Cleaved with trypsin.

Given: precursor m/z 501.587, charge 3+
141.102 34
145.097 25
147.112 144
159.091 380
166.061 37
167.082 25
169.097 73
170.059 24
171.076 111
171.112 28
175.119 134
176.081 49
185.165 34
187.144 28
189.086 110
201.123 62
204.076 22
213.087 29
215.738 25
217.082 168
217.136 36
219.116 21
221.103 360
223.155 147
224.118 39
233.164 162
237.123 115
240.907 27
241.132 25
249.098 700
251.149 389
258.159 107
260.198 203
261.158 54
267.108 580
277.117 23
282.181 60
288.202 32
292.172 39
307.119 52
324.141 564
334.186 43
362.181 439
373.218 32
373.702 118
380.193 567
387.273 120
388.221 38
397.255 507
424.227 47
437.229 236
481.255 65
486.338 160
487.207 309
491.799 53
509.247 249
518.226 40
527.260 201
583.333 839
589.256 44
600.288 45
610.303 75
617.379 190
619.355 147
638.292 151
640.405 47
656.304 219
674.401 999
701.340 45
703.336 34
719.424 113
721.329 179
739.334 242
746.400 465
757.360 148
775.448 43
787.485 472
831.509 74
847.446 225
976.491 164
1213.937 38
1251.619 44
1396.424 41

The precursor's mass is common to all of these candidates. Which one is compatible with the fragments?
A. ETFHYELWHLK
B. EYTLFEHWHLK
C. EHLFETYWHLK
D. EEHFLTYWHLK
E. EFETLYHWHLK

C; EHLFETYWHLK.

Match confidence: 0.99
Matched peaks: y1 147.112 | imm W 159.091 | int. HL-CO 223.155 | int. LF-CO 233.164 | b2-H2O 249.098 | int. HL 251.149 | y2 260.198 | int. LF 261.158 | b2 267.108 | int. FE 277.117 | y4^2+ 292.172 | b3-H2O 362.181 | y5^2+ 373.702 | b3 380.193 | y3 397.255 | y6^2+ 424.227 | int. WHL 437.229 | int. YWH 487.207 | b4-H2O 509.247 | b4 527.260 | y4 583.333 | y9-NH3^2+ 610.303 | b5-H2O 638.292 | b5 656.304 | b6-H2O 739.334 | y5 746.400 | b6 757.360 | y6 847.446 | y7 976.491